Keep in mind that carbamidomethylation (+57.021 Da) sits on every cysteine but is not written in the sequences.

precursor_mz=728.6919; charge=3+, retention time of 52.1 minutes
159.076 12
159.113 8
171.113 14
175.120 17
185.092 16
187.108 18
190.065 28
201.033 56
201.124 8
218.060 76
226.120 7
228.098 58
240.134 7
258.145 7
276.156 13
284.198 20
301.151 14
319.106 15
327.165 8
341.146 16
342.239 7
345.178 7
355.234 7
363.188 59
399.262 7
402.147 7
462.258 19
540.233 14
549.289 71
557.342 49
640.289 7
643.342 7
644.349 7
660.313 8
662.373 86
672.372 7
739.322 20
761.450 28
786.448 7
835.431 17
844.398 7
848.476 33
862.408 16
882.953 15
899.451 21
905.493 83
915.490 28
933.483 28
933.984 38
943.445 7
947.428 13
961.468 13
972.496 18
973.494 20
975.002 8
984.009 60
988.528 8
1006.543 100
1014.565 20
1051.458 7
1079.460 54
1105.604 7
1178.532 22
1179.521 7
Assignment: GCTTYRPNEVTGSVLSVSEK (almost certain)
Mods: only the fixed ones; Precursor error: +0.5 ppm; Bond coverage: 14 of 19; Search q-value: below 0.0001; Organism: Paracoccus denitrificans
Interpreted peaks: 159.076 [internal-TG]; 159.113 [internal-SV-CO]; 187.108 [internal-SV]; 190.065 [a2]; 201.124 [internal-VT]; 218.060 [b2]; 258.145 [y2-H2O]; 276.156 [y2]; 319.106 [b3]; 341.146 [internal-PNE]; 345.178 [y3-H2O]; 363.188 [y3]; 399.262 [internal-VLSV]; 402.147 [b4-H2O]; 462.258 [y4]; 540.233 [b9(2+)]; 549.289 [y5]; 640.289 [b11(2+)]; 662.373 [y6]; 739.322 [b6]; 761.450 [y7]; 848.476 [y8]; 882.953 [y16(2+)]; 905.493 [y9]; 933.483 [y17(2+)]; 933.984 [y17(2+) 13C]; 975.002 [y18-H2O(2+)]; 984.009 [y18(2+)]; 988.528 [y10-H2O]; 1006.543 [y10]; 1051.458 [a9]; 1079.460 [b9]; 1105.604 [y11]; 1178.532 [b10]
Likely interfering peptide: TAQAAVEAAQVELR [z=2] - 175.120 [y1]; 301.151 [b3]; 786.448 [y7]; 915.490 [y8]; 1014.565 [y9]

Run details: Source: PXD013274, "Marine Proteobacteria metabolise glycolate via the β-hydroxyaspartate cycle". organism=Paracoccus denitrificans PD1222. Experimental condition: strain: PD1222; material: cells; time: mid-exponential phase; extract: SDS lysate, tryptic peptides (SP3). Digestion protease: trypsin. Measurements were performed with Q Exactive as the instrument.